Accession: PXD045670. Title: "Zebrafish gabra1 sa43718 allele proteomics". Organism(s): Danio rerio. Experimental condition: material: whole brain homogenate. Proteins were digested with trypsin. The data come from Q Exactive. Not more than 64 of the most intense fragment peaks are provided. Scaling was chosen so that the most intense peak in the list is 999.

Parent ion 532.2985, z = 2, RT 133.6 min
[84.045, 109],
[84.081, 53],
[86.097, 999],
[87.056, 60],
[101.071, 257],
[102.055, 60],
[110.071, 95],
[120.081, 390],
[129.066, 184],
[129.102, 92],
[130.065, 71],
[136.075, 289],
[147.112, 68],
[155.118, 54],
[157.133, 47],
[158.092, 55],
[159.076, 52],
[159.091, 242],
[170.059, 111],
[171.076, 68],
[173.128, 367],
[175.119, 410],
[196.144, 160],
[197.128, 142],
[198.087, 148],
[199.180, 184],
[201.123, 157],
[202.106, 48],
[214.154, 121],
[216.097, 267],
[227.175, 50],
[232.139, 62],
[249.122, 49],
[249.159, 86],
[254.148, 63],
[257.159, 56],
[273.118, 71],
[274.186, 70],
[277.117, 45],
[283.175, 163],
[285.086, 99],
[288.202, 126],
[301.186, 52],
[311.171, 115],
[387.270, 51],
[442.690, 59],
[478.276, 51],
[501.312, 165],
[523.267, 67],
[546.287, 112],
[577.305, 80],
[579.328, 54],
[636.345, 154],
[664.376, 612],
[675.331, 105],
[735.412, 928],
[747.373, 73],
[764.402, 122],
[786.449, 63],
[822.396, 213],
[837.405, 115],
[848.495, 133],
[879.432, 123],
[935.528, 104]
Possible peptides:
* GASLAYNIVR [secure, 99%]
Molecular formula: C47H78N14O14
Theoretical neutral mass: 1062.5822 Da
Precursor error: +0.2 ppm
Share of listed intensity explained: 56%
Backbone bonds with an ion: 8 of 9
From protein: Retinoid isomerohydrolase (rpe65a, Q6PBW5)
Position in protein: 199-208
Taxon: Danio rerio
Residues whose order the peaks leave open: G1-A2
Fragment matches:
ion	m/z
y1+	175.119
y2+	274.186
y3+	387.270
y4+	501.312
y5+	664.376
y6+	735.412
y7+	848.495
y8+	935.528
b2+	129.066
b3+	216.097
y1-NH3+	158.092
y2-NH3+	257.159
b3-H2O+	198.087
b4-H2O+	311.171
a2+	101.071
int(AS)	159.076
int(SL-CO)	173.128
int(SL)	201.123
L/I immonium	86.097
N immonium	87.056
Y immonium	136.075
Looks chimeric with: WDQGTFVGR, charge 2, m/z 533.26; its peaks: y2+ 232.139, y4+ 478.276, y6+ 636.345, y7+ 764.402, y8+ 879.432